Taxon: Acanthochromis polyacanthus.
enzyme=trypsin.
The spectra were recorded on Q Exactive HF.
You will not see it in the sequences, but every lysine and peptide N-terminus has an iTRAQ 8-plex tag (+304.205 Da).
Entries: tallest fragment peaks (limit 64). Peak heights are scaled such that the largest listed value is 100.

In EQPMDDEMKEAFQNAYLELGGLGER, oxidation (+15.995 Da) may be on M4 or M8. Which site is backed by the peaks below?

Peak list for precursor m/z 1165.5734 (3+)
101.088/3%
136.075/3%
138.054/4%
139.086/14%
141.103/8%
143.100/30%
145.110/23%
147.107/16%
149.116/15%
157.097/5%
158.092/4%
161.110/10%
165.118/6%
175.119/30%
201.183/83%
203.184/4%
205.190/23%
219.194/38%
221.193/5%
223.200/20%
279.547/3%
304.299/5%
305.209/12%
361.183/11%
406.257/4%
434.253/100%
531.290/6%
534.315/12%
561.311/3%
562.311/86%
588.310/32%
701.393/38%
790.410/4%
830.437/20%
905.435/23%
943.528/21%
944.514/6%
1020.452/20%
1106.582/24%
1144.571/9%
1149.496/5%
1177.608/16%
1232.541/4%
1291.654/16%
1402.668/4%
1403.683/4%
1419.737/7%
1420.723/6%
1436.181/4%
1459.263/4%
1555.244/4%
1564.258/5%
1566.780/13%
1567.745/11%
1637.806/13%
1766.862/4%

A modification at M8 accounts for b5 at 905.435, b6 at 1020.452 and b7 at 1149.496, whereas one at M4 does not. M8 carries the modification: EQPMDDEM(+15.99)KEAFQNAYLELGGLGER.

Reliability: 99%
Fragment annotation: y1 175.119, y3 361.183, y5 531.290, y6 588.310, y7 701.393, y8 830.437, y9 943.528, y10 1106.582, y11 1177.608, y12 1291.654, y13 1419.737, y14 1566.780, y15 1637.806, y16 1766.862, b1 434.253, b2 562.311, b4 790.410, b5 905.435, b6 1020.452, b7 1149.496, b22(2+) 1567.745, y1-NH3 158.092, y13-NH3 1402.668, b8-CH4SO 1232.541, a1 406.257, a2 534.315, Y immonium 136.075, tag ion 305.209, y13-NH3 13C 1403.683